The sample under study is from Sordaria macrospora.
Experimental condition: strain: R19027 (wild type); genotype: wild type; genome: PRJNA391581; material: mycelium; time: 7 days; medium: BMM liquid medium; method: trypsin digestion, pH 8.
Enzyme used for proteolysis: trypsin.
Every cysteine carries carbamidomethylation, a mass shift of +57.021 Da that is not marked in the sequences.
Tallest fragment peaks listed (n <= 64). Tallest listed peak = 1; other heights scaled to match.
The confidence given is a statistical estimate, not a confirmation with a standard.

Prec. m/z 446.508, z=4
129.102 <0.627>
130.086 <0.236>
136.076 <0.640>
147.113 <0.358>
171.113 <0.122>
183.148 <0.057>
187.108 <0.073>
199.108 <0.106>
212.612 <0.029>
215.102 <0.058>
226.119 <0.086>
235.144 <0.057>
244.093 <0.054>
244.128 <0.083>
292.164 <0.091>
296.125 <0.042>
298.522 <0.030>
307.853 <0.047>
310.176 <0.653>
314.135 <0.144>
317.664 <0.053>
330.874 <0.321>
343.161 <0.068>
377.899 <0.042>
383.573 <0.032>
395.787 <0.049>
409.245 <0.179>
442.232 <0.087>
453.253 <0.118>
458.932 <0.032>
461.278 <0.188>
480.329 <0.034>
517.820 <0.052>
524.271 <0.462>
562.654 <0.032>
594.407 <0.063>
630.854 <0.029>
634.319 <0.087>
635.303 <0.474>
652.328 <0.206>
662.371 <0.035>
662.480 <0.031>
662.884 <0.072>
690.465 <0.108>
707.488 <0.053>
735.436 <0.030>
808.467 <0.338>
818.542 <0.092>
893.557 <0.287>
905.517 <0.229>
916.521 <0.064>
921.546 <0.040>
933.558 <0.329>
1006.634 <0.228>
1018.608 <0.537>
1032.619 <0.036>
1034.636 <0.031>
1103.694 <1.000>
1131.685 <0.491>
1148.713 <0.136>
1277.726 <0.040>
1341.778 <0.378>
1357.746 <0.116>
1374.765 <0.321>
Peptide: PTDKPLRLPLQDVYK, firm, 99%
Mods: none
Formula: C82H135N21O23
Matched intensity: 80%
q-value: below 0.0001
Species: Sordaria macrospora
Order not fixed by the main ion series: P5-R7
Peak labels: 129.102 y1-H2O, 130.086 y1-NH3, 136.076 imm. Y, 147.113 y1, 171.113 a2, 187.108 int DV-CO, 199.108 b2, 212.612 b4-H2O^2, 215.102 int DV, 244.093 int QD, 244.128 int DK, 292.164 y2-H2O, 296.125 b3-H2O, 307.853 b8^3, 310.176 y2, 314.135 b3, 317.664 y5-H2O^2, 343.161 int QDV, 377.899 b10^3, 409.245 y3, 442.232 b4, 458.932 b12^3, 461.278 b8^2, 480.329 int PLRL, 524.271 y4, 562.654 y14^3, 634.319 y5-H2O, 635.303 y5-NH3, 652.328 y5, 662.884 y11-NH3^2, 690.465 int PLRLPL, 735.436 y12^2, 808.467 b7, 893.557 a8, 921.546 b8, 1018.608 b9, 1103.694 a10, 1131.685 b10, 1341.778 y11, 1357.746 b12-NH3, 1374.765 b12